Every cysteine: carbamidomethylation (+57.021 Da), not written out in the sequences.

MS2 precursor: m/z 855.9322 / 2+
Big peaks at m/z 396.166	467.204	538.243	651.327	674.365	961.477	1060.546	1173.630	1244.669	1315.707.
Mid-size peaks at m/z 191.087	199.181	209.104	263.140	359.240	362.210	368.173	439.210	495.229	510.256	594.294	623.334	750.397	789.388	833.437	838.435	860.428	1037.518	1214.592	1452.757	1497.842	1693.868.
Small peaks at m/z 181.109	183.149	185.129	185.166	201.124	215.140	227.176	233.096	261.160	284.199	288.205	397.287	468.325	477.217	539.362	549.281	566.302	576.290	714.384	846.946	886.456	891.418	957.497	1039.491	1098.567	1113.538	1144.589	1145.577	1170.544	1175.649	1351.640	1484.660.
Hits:
* (-17.03)-QFHAALVTADWEAIR (99%)
Elemental formula: C79H115N21O22
Precursor error: -1.6 ppm
Bonds covered: 11 of 14
Protein: RNA polymerase factor sigma-70 (SRIMR7_35105, A0ABY3ZD29)
Location: 13-27
Measured neutral mass: 1709.850 Da
Order not shown by the fragments: Q1-F2, W11-E12, I14-R15
Annotated peaks:
* 288.205 = y2
* 359.240 = y3
* 674.365 = y5
* 789.388 = y6
* 860.428 = y7
* 961.477 = y8
* 1060.546 = y9
* 1173.630 = y10
* 1244.669 = y11
* 1315.707 = y12
* 1452.757 = y13
* 396.166 = b3
* 467.204 = b4
* 538.243 = b5
* 651.327 = b6
* 750.397 = b7
* 1037.518 = b10
* 833.437 = b8-H2O
* 510.256 = b10-H2O^2
* 368.173 = a3
* 439.210 = a4
* 623.334 = a6
* 181.109 = internal-HA-CO
* 185.129 = internal-AL
* 201.124 = internal-VT
* 209.104 = internal-HA
* 284.199 = internal-ALV

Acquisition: Organism of origin: Streptomyces rimosus subsp. rimosus. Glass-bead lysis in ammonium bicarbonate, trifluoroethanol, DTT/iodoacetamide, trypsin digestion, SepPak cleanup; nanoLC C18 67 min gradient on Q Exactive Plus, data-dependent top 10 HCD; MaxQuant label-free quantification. The sample: material: cells. The proteins had been digested by trypsin. Multiply charged fragments may be listed at their singly charged m/z, since the data were charge-deconvoluted.